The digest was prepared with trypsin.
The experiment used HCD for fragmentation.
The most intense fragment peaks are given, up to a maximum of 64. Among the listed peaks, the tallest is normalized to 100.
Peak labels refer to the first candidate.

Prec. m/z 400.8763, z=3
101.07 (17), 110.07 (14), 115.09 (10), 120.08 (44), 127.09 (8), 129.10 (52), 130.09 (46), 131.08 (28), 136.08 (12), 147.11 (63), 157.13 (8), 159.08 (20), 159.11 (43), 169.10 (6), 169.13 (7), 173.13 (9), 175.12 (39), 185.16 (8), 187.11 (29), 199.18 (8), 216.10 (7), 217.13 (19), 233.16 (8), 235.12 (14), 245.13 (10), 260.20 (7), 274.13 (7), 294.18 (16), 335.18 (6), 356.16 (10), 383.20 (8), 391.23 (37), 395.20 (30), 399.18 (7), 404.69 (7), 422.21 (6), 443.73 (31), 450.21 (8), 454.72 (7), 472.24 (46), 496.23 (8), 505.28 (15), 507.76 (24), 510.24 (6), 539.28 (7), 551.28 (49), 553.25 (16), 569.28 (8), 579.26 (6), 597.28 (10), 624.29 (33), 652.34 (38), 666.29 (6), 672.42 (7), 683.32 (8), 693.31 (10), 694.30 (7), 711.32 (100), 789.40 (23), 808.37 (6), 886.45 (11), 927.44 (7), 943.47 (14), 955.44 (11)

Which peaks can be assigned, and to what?
147.11 y(1)+ +K; 294.18 y(2)+ +F; 391.23 y(3)+ +P; 505.28 y(4)+ +N; 652.34 y(5)+ +F; 789.40 y(6)+ +H; 395.20 y(6)++; 886.45 y(7)+ +P; 443.73 y(7)++; 943.47 y(8)+ +G; 472.24 y(8)++; 507.76 y(9)++ +A; 551.28 y(10)++ +S; 187.11 b(2)+ +VS; 129.10 y(1)-H2O+; 130.09 y(1)-NH3+; 169.10 b(2)-H2O+; 159.11 a(2)+; 131.08 int(SA-CO); 159.08 int(SA); 216.10 int(SAG); 217.13 int(PF-CO); 235.12 int(PH); 245.13 int(PF); 399.18 int(HFN); 496.23 int(PHFN); 110.07 imm(H); 120.08 imm(F)

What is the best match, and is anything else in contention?
1. VSAGPHFNPFK: secure

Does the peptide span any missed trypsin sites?
Missed cleavages: none.

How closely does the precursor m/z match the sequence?
A theoretical m/z of 400.8769 puts the error at -1.4 ppm.

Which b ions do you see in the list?
b2.